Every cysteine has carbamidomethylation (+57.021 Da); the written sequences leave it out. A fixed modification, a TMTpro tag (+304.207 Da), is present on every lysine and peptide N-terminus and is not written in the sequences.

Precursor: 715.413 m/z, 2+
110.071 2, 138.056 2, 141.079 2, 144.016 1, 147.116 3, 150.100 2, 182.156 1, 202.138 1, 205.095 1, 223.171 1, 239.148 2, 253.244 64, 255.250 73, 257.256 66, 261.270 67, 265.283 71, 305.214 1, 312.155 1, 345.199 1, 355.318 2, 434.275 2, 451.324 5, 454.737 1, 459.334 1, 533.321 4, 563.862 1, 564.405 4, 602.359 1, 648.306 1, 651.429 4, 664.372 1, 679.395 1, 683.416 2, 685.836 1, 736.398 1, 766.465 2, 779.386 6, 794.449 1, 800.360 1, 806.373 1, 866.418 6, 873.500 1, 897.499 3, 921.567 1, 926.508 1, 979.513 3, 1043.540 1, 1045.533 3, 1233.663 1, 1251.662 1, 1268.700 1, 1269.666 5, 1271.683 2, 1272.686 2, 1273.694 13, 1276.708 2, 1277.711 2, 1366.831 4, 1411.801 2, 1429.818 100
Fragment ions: 451.324: y1+ +K; 564.405: y2+ +L; 651.429: y3+ +S; 766.465: y4+ +D; 897.499: y5+ +M; 533.321: b2+ +EV; 664.372: b3+ +M; 779.386: b4+ +D; 866.418: b5+ +S; 979.513: b6+ +L; 1429.818: p+; 305.214: tag ion
Sequences that fit:
  EVMDSLK | 90%
Mods: only the fixed ones
Formula: C50[13C]14H110N10[15N]4O19S
Intensity explained: 25%
Cleavages seen: 5 of 6
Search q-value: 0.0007

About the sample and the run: Taxonomy: Cricetulus griseus. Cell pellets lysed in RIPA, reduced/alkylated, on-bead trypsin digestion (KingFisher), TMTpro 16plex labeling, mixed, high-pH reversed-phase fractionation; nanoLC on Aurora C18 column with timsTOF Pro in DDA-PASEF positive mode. The sample: run type: fraction series; strain: CHO-K1 GS; material: cells; extract: tryptic peptides, high pH reversed-phase fraction; fraction: fraction 2. The peptides result from digestion with trypsin. Spectra from timsTOF Pro.